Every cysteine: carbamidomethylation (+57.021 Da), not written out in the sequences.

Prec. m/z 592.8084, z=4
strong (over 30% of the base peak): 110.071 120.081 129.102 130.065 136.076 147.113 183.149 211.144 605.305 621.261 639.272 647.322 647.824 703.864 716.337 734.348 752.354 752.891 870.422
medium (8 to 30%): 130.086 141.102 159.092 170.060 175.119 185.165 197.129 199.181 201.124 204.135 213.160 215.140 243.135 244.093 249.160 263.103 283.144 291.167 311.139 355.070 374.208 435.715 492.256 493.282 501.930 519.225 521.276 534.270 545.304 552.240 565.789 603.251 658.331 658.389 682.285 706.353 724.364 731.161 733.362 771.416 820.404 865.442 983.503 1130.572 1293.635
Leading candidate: ELDHGSLIPLYFLHQAGWSGK
Probability correct: 99%
Modified residues: none; Molecular formula: C111H162N28O30; Monoisotopic mass: 2367.2012 Da; Precursor mass error: +1.4 ppm; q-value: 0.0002; Precursor neutral mass: 2367.204 Da; Residues whose order the peaks leave open: E1-L2, D3-G5, G17-W18
Fragment assignments: {"b7": 752.354, "imm. F": 120.081, "int IP-CO": 183.149, "b7-H2O": 734.348, "int IP": 211.144, "imm. Y": 136.076, "y11^2 isotope": 647.824, "y11^2": 647.322, "y8": 870.422, "b6-H2O": 621.261, "b6": 639.272, "y1-H2O": 129.102, "y6": 605.305, "imm. H": 110.071, "y1": 147.113, "y7-NH3": 716.337, "y12^2": 703.864, "b8": 865.442, "y7": 733.362, "y2": 204.135, "y3": 291.167, "int PLY": 374.208, "y8^2": 435.715, "y10": 1130.572, "y1-NH3": 130.086, "y13^3": 501.930, "int SL": 201.124, "y9": 983.503, "a7": 724.364, "y5": 534.270, "y10^2": 565.789, "b6-H2O^2": 311.139, "y11": 1293.635, "int PLYF": 521.276, "b5": 552.240, "imm. W": 159.092, "int PLYFLH": 771.416, "a2": 215.140, "y9^2": 492.256, "b2": 243.135}

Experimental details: The sample was sourced from Dehalobacter restrictus. Proteolysis was carried out with trypsin. Fragmentation was carried out by HCD, with Orbitrap Exploris 480 as the instrument.